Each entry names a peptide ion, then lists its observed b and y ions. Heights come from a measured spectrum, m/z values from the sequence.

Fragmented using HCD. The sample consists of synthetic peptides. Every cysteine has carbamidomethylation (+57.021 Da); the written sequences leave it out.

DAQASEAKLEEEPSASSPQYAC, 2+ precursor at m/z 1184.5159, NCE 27
179.048 19 y1
315.130 13 b3
413.149 20 y3
638.260 100 y5
725.292 27 y6
914.458 22 b9
1043.500 21 b10
1059.977 21 b20++
1067.446 84 y10
1172.543 18 b11
1301.586 66 b12
1556.708 13 b15
1643.740 14 b16
1730.771 46 b17

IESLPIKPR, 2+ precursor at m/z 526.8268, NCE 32
175.119 5 y1
243.134 29 b2
272.172 7 y2
305.705 26 y5++
330.166 28 b3
362.247 5 y6++
400.267 5 y3
405.763 6 y7++
443.250 1 b4
470.285 8 y8++
513.351 4 y4
540.303 1 b5
610.404 100 y5
723.488 6 y6
810.520 51 y7
878.535 1 b8
939.562 15 y8

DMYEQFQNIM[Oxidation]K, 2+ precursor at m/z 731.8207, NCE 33
147.113 21 y1
247.075 100 b2
294.148 65 y2
398.705 1 y6++
407.232 22 y3
410.138 32 b3
462.734 2 y7++
521.275 45 y4
539.181 13 b4
608.787 2 y9++
649.334 27 y5
667.239 5 b5
796.402 50 y6
814.308 4 b6
924.461 33 y7
1053.503 31 y8
1056.409 1 b8
1169.493 1 b9
1216.567 14 y9

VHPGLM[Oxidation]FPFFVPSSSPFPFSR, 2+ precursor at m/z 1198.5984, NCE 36
175.119 10 y1
237.135 43 b2
262.151 3 y2
506.272 10 y4
750.393 14 y6
837.425 5 y7
1108.542 100 y10
1207.611 22 y11
1354.679 18 y12
1501.747 4 y13
1598.800 61 y14
1745.869 13 y15

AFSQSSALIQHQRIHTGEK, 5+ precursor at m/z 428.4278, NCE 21
147.113 4 y1
219.113 22 b2
306.145 4 b3
333.177 2 y3
411.886 4 y10+++
434.203 4 b4
449.581 50 y11+++
484.767 6 y8++
487.276 79 y12+++
510.955 100 y13+++
521.235 4 b5
539.966 53 y14+++
553.297 14 y9++
568.969 41 b15+++
568.976 41 y15+++
571.283 2 y5
617.326 18 y10++
640.673 2 y17+++
673.868 20 y11++
730.410 11 y12++
765.929 5 y13++
809.445 2 y14++

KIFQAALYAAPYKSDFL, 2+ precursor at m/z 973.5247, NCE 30
242.186 14 b2
279.170 8 y2
503.790 6 b9++
517.313 6 b4
539.308 3 b10++
588.350 16 b5
609.324 34 y5
659.388 29 b6
772.472 31 b7
776.930 12 b14++
834.443 56 b15++
869.440 100 y7
907.977 18 b16++
909.477 3 y16++
935.535 25 b8
940.477 40 y8
1006.572 30 b9
1011.515 25 y9
1077.609 64 b10
1174.578 28 y10
1287.662 11 y11
1337.725 10 b12
1358.699 13 y12
1429.736 8 y13

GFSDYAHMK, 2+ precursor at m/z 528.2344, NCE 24
147.113 17 y1
205.097 28 b2
278.153 10 y2
292.129 8 b3
407.156 4 b4
415.212 6 y3
426.189 33 y7++
486.249 10 y4
499.724 10 y8++
649.313 17 y5
764.340 22 y6
778.315 4 b7
851.372 100 y7
909.356 5 b8

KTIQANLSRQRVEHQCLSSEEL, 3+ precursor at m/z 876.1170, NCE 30
132.102 43 y1
230.150 31 b2
261.145 22 y2
343.234 9 b3
762.934 46 b13++
831.463 57 b14++
895.493 47 b15++
975.508 12 b16++
1032.050 53 b17++
1043.011 20 y17++
1075.566 41 b18++
1078.529 62 y18++
1119.082 37 b19++
1142.559 92 y19++
1183.603 81 b20++
1199.101 100 y20++
1248.125 21 b21++
1249.624 82 y21++

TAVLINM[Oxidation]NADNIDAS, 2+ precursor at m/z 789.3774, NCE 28
106.050 14 y1
173.092 48 b2
177.087 33 y2
272.160 100 b3
292.114 21 y3
385.245 98 b4
405.198 9 y4
498.329 43 b5
759.407 36 b7
944.487 18 b9
1059.514 12 b10
1080.426 12 y10
1173.557 33 b11
1286.641 19 b12

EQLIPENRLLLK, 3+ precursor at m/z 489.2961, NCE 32
147.113 9 y1
258.108 4 b2
260.197 5 y2
371.193 1 b3
373.281 1 y3
378.758 4 y6++
443.279 2 y7++
486.365 1 y4
491.806 100 y8++
548.348 10 y9++
604.890 3 y10++
642.466 1 y5
756.509 5 y6
885.552 4 y7
982.604 14 y8

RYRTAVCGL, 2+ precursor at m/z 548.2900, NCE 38
132.102 99 y1
189.123 64 y2
289.164 19 b4++
320.172 8 b2
324.682 26 b5++
349.154 100 y3
374.217 21 b6++
454.232 28 b7++
470.239 8 y8++
476.273 7 b3
482.743 23 b8++
519.260 8 y5
648.358 8 b5
747.426 8 b6
776.408 13 y7
939.472 45 y8

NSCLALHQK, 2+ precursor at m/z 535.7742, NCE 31
147.113 100 y1
202.082 43 b2
275.171 30 y2
362.113 31 b3
412.230 40 y3
478.753 61 y8++
596.352 70 y5
709.436 36 y6
869.466 73 y7
924.436 26 b8

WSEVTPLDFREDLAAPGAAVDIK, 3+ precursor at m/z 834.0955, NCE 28
147.113 12 y1
260.197 29 y2
274.119 23 b2
385.724 10 y8++
403.161 27 b3
502.230 12 b4
603.277 12 b5
713.388 8 y14++
770.441 39 y8
786.923 29 y15++
841.478 14 y9
949.505 100 y18++
1000.028 64 y19++
1049.563 25 y20++
1114.084 25 y21++
1157.600 33 y22++

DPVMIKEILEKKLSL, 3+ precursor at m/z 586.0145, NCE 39
132.102 67 y1
213.087 92 b2
219.134 58 y2
312.155 100 b3
415.771 14 y7++
443.196 28 b4
460.313 49 y4
472.313 8 y8++
556.280 19 b5
588.408 50 y5
600.882 46 y10++
657.424 35 y11++
717.451 41 y6
722.944 26 y12++
769.455 48 b13++
772.478 26 y13++
813.417 20 b7
830.535 41 y7
926.502 11 b8
943.619 15 y8
1072.661 24 y9
1200.756 12 y10